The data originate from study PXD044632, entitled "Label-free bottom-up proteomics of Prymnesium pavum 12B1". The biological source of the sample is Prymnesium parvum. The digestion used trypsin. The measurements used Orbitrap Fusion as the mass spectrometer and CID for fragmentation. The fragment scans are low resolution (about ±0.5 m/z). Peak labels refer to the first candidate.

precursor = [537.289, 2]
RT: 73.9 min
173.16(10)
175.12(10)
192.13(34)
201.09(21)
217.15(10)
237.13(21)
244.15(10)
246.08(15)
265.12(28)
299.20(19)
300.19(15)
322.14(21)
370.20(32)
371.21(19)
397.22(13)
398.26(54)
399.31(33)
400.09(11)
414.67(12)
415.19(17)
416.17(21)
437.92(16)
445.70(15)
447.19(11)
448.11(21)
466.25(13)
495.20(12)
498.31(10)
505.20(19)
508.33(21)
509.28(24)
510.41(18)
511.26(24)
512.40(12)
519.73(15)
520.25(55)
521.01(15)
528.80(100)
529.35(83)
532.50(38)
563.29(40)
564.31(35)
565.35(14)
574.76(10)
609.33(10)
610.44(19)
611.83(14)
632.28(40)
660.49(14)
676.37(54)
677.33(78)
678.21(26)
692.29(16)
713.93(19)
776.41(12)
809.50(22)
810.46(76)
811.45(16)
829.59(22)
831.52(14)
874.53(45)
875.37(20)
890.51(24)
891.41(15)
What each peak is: 175.12 = y1; 299.20 = b3; 398.26 = b4; 448.11 = y3; 511.26 = b5; 563.29 = y4; 609.33 = b6-NH3; 676.37 = y5
Candidate peptides:
1. IANVIDC(cam)LR, probability 99%
Mods: carbamidomethylation on C7 | Calculated monoisotopic mass: 1072.5699 Da | Share of listed intensity explained: 14% | Bonds covered: 5 of 8 | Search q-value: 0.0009 | Source protein: Thymidylate synthase (AB1Y20_015531, A0AB34K397) | Residues: 129-137 | Protein's organism: Prymnesium parvum | Measured neutral mass: 1072.563 Da